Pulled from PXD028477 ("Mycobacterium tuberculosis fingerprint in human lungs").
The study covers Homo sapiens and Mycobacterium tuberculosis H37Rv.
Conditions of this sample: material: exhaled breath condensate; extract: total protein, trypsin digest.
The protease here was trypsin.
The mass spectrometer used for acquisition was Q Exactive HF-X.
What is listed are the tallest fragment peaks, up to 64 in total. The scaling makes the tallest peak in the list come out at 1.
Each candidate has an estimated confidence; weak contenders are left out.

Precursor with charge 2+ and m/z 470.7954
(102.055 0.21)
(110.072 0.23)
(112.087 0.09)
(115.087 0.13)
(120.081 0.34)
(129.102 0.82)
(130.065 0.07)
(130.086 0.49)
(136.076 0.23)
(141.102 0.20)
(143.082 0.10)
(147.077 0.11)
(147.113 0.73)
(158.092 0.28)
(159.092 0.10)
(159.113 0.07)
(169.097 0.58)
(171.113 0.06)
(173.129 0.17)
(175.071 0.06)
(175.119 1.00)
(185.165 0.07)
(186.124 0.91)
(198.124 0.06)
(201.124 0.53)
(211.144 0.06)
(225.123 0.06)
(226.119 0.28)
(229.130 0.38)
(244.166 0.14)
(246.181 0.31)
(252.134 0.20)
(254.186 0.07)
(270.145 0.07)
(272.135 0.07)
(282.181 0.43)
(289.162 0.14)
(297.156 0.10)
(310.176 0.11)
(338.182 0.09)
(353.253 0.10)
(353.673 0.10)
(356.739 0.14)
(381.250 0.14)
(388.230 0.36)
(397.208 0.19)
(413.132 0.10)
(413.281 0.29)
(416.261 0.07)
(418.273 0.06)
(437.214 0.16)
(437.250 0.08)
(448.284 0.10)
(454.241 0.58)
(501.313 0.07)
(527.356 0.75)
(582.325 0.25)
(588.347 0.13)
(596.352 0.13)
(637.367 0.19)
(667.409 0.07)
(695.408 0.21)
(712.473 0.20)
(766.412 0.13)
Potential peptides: {"DLK(cam)PAIVK": "moderate"}
Ions assigned:
(102.055 0.21) = n/a
(110.072 0.23) = n/a
(112.087 0.09) = n/a
(115.087 0.13) = n/a
(120.081 0.34) = n/a
(129.102 0.82) = y1-H2O+
(130.065 0.07) = n/a
(130.086 0.49) = y1-NH3+
(136.076 0.23) = n/a
(141.102 0.20) = n/a
(143.082 0.10) = n/a
(147.077 0.11) = n/a
(147.113 0.73) = y1+
(158.092 0.28) = n/a
(159.092 0.10) = n/a
(159.113 0.07) = n/a
(169.097 0.58) = n/a
(171.113 0.06) = n/a
(173.129 0.17) = n/a
(175.071 0.06) = n/a
(175.119 1.00) = n/a
(185.165 0.07) = n/a
(186.124 0.91) = n/a
(198.124 0.06) = n/a
(201.124 0.53) = a2+
(211.144 0.06) = n/a
(225.123 0.06) = n/a
(226.119 0.28) = n/a
(229.130 0.38) = n/a
(244.166 0.14) = n/a
(246.181 0.31) = y2+
(252.134 0.20) = n/a
(254.186 0.07) = n/a
(270.145 0.07) = n/a
(272.135 0.07) = n/a
(282.181 0.43) = internal-PAI
(289.162 0.14) = n/a
(297.156 0.10) = n/a
(310.176 0.11) = n/a
(338.182 0.09) = n/a
(353.253 0.10) = n/a
(353.673 0.10) = n/a
(356.739 0.14) = y6++
(381.250 0.14) = internal-PAIV
(388.230 0.36) = n/a
(397.208 0.19) = b3-NH3+
(413.132 0.10) = n/a
(413.281 0.29) = y7++
(416.261 0.07) = n/a
(418.273 0.06) = n/a
(437.214 0.16) = n/a
(437.250 0.08) = n/a
(448.284 0.10) = n/a
(454.241 0.58) = n/a
(501.313 0.07) = n/a
(527.356 0.75) = y5+
(582.325 0.25) = b5+
(588.347 0.13) = n/a
(596.352 0.13) = n/a
(637.367 0.19) = n/a
(667.409 0.07) = a6+
(695.408 0.21) = b6+
(712.473 0.20) = y6+
(766.412 0.13) = n/a